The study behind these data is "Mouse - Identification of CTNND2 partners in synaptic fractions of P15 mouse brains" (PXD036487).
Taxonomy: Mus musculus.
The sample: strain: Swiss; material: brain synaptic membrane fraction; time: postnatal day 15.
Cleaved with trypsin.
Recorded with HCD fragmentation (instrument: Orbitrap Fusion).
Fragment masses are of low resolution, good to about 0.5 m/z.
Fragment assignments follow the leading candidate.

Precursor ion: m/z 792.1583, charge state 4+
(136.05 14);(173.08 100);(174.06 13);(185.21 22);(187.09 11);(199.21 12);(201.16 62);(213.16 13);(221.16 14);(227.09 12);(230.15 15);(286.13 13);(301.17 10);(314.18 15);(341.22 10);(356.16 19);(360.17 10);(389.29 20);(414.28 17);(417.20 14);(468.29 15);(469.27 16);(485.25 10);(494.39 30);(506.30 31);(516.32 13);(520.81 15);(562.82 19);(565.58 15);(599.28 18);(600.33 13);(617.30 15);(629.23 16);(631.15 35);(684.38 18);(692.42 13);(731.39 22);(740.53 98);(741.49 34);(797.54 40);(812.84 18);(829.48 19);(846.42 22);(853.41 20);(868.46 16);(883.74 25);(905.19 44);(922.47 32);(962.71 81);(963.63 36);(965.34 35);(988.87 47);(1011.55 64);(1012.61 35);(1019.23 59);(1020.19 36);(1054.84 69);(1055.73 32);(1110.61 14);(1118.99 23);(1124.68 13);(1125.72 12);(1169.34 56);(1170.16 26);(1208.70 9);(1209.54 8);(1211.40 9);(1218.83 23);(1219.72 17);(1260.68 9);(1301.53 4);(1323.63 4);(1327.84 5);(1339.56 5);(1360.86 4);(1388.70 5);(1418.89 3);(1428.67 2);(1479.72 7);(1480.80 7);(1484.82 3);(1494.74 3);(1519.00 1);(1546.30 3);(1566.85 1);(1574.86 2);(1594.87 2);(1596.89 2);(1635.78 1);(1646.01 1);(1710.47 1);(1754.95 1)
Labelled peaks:
- y3 +KGR, 360.17
- y5^2+ +QL, 301.17
- y7^2+ +PE, 414.28
- y9 +PS, 1011.55
- y9^2+, 506.30
- y10 +L, 1124.68
- y10^2+, 562.82
- y13 +PEE, 1479.72
- y13^2+, 740.53
- y14^2+ +N, 797.54
- y16^2+ +SQ, 905.19
- y17^2+ +D, 962.71
- y18^2+ +L, 1019.23
- y19^2+ +A, 1054.84
- y20^2+ +Q, 1118.99
- y21^2+ +T, 1169.34
- b2 +SI, 201.16
- b3 +L, 314.18
- b6 +GDM, 617.30
- b8 +LV, 829.48
- b5-18, 468.29
- b6-18, 599.28
- b13-18, 1339.56
- a2, 173.08
- a3, 286.13
- y22^2+ or b23^2+, 1218.83
- y9 M+1, 1012.61
- y13 M+1, 1480.80
Call: SILGDMLVTQALDSQNPEELPSPEQLKGR [very strong]
PTMs: none
Chemical formula: C135H225N37O48S
Calculated mass: 3164.6023 Da
Precursor mass error: +0.6 ppm
From protein: 1-phosphatidylinositol 4,5-bisphosphate phosphodiesterase delta-3 (Plcd3, Q8K2J0)
Residues: 444-472
Protein's organism: Mus musculus
Observed mass: 3164.604 Da
Residues the ladder does not order: S1-I2, G4-M6, L7-V8, S14-Q15, P17-E19, P21-S22, P23-E24, Q25-L26, K27-R29